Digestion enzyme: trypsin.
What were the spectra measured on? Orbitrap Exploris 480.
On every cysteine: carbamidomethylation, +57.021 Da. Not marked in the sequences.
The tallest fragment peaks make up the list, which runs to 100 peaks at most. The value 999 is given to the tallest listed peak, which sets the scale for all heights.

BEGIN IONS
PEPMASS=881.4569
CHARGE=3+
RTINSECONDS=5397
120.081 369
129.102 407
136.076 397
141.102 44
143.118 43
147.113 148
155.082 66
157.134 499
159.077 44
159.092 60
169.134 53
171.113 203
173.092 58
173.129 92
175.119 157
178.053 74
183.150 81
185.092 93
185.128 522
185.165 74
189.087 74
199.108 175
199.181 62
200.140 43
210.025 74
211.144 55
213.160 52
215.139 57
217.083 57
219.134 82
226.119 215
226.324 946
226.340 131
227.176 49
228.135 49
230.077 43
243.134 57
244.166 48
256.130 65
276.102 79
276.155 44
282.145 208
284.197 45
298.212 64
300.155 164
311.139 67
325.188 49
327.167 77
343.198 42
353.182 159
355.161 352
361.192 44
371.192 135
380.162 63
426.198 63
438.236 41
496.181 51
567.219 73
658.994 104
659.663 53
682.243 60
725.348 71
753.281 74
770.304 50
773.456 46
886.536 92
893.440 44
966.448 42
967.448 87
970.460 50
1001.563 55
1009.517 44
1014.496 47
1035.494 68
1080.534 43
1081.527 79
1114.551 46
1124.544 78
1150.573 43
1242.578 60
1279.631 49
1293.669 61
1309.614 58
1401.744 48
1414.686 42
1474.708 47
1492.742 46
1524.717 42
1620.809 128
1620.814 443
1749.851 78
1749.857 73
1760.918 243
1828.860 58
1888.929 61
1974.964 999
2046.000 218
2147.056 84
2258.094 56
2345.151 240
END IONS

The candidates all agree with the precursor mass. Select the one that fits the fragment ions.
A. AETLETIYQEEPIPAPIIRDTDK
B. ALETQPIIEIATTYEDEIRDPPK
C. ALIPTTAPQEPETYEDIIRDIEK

Answer: C
A count of matched b and y ions gives 1 for A, 4 for B and 15 for C.

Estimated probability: 99%
Interpreted peaks: 129.102 = y1-H2O | 136.076 = immonium Y | 147.113 = y1 | 157.134 = a2 | 185.128 = b2 | 276.155 = y2 | 282.145 = PTT-H2O internal | 298.212 = b3 | 300.155 = PTT internal | 355.161 = PQE internal | 371.192 = PTTA internal | 426.198 = APQE internal | 773.456 = y6 | 886.536 = y7 | 1001.563 = y8 | 1014.496 = y17-H2O++ | 1124.544 = y19++ | 1293.669 = y10 | 1620.809 = y13 | 1749.857 = y14 | 1974.964 = y16 | 2046.000 = y17 | 2147.056 = y18 | 2345.151 = y20